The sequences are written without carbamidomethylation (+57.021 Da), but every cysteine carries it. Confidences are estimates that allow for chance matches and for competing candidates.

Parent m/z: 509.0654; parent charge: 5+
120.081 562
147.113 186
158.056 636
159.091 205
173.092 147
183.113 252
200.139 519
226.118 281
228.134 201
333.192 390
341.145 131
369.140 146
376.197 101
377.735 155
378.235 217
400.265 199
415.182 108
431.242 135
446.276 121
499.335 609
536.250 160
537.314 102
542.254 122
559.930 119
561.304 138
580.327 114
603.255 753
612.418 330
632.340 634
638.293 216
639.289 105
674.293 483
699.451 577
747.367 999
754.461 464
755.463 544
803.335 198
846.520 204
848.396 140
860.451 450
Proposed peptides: {"ERAMDAEEAIRHAGSAFSLVRPK": "confident"}
Mods: none; Formula: C108H177N35O34S; Precursor mass error: -0.5 ppm; Intensity explained: 38%; Bonds covered: 11 of 22; Order taken from the database: E1-D5, A9-S15, R21-P22
Assigned peaks: 120.081 is F immonium | 147.113 is y(1) | 400.265 is y(3) | 499.335 is y(4) | 537.314 is y(15)^3 | 542.254 is b(15)^3 | 580.327 is y(16)^3 | 603.255 is b(5) | 612.418 is y(5) | 674.293 is b(6) | 699.451 is y(6) | 803.335 is b(7) | 846.520 is y(7) | 848.396 is b(16)^2

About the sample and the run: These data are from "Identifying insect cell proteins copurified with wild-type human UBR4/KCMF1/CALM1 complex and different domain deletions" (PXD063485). Organism of origin: Trichoplusia ni. Recorded for this sample: strain: High Five cells; material: purified recombinant human UBR4/KCMF1/CALM1 complex with copurified insect proteins; extract: HisTrap affinity and size-exclusion purification. The enzyme used for digestion was trypsin. The peptide ions were fragmented by HCD; the mass spectrometer was Orbitrap Exploris 480.